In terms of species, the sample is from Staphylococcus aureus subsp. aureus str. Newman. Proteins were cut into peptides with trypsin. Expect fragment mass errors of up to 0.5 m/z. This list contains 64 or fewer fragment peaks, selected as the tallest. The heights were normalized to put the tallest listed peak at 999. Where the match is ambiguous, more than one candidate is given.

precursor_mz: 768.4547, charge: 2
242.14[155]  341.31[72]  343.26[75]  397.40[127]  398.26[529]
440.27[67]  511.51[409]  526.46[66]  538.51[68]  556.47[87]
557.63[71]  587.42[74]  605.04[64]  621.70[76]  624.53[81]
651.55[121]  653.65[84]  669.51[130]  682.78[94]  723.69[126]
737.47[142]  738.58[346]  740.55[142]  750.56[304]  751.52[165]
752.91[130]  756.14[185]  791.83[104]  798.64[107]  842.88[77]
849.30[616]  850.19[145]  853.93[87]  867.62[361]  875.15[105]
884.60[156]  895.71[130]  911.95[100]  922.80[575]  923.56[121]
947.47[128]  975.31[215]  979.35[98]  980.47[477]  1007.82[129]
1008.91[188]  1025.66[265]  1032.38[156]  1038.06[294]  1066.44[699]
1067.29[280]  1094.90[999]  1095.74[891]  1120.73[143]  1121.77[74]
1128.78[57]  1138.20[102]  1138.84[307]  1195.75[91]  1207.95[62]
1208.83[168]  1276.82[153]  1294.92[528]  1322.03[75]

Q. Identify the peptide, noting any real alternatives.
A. LTLIDLENILGVGR[Label:13C(6)15N(4)], probability 0.99

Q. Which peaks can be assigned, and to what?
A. y(2) +GR[Label:13C(6)15N(4)] (242.14), y(3) +V (341.31), y(4) +G (398.26), y(5) +L (511.51), y(6) +I (624.53), y(7) +N (738.58), y(8) +E (867.62), y(10) +DL (1095.74), y(11) +I (1208.83), y(11)^2 (605.04), y(12) +L (1322.03), b(5) (556.47), b(6) +L (669.51), b(7) +E (798.64), b(9) +NI (1025.66), b(10) +L (1138.84), b(11) +G (1195.75), b(12) +V (1294.92), b(5)-H2O (538.51), b(6)-H2O (651.55), b(10)-H2O (1120.73), b(12)-H2O (1276.82), a(8) (884.60)

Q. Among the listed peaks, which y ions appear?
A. y2, y3, y4, y5, y6, y7, y8, y10, y11 and y12.